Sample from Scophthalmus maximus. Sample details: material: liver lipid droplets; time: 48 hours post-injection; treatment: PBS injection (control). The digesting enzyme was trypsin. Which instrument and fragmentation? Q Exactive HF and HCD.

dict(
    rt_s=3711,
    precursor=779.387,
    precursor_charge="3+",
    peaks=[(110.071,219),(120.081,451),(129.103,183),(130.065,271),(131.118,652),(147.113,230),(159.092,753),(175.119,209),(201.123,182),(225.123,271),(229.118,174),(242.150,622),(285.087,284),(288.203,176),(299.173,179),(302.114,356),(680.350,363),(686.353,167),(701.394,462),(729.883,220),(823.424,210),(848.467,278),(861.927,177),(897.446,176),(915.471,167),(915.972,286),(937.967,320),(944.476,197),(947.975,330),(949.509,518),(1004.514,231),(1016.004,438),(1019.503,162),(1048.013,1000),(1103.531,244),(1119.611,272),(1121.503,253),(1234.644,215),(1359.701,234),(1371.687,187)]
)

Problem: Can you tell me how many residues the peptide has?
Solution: A total of 20 residues.

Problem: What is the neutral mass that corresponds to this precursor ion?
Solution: Neutral mass = 3 × (m/z − 1.00728) = 2335.139 Da.

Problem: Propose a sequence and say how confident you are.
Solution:
1. LQGYGWLM(+15.99)HDGITFGVQEIR [99%]

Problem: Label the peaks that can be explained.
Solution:
110.07,imm(H)
120.08,imm(F)
159.09,imm(W)
175.12,y1
225.12,b2-17
242.15,b2
288.20,y2
299.17,b3
686.35,y12(2+)
701.39,y6
848.47,y7
937.97,y16(2+)
949.51,y8
1016.00,y18-64(2+)
1019.50,y17(2+)
1048.01,y18(2+)
1103.53,y19-17(2+)
1119.61,y10
1234.64,y11
1371.69,y12